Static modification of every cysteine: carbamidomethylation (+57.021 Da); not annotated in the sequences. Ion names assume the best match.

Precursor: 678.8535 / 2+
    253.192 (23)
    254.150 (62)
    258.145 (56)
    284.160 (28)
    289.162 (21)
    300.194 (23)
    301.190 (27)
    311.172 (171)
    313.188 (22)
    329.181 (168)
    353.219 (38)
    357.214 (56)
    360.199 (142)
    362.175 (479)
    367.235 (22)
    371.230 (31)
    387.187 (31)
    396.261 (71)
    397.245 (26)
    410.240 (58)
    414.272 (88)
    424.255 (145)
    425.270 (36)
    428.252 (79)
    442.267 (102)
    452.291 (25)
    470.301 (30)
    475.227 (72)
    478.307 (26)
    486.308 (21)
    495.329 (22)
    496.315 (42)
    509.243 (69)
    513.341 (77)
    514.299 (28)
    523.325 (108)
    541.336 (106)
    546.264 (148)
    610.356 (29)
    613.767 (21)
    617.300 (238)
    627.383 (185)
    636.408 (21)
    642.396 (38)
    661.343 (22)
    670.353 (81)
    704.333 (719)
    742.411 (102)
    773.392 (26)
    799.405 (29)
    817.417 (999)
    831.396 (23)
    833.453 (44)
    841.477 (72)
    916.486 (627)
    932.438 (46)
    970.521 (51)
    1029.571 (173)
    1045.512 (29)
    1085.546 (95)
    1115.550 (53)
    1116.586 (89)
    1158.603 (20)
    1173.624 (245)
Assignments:
* 627.383 = y(5)
* 742.411 = y(6) +D
* 841.477 = y(7) +V
* 970.521 = y(8) +E
* 1085.546 = y(9) +D
* 387.187 = b(4)
* 610.356 = y(5)-NH3
* 254.150 = b(3)-H2O
Sequence: ASLDEVDPEILR (0.90)
Formula: C58H97N15O22
Monoisotopic mass: 1355.6933 Da
Bonds covered: 5 of 11
Protein's organism: Myxococcus xanthus
Another precursor seems to contribute: ALGSLVLSAADANR (2+), giving y(2) 289.162, b(4) 329.181, y(3) 360.199, b(5) 442.267, y(4) 475.227, b(6) 541.336, y(5) 546.264, y(6) 617.300, y(7) 704.333, y(8) 817.417, y(9) 916.486, y(10) 1029.571, y(12) 1173.624

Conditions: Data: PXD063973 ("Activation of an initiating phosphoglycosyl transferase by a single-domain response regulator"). Sample source (organism): Myxococcus xanthus DK 1622. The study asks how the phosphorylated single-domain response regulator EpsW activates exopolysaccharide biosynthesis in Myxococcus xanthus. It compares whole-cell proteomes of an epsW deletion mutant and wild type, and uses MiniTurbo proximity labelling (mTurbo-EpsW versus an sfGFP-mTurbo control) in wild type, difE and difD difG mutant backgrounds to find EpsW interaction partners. Conditions of this sample: strain: DK1622 background; material: cells. The protein sample was treated with trypsin for digestion. How were the spectra acquired? On Orbitrap Exploris 480, using HCD.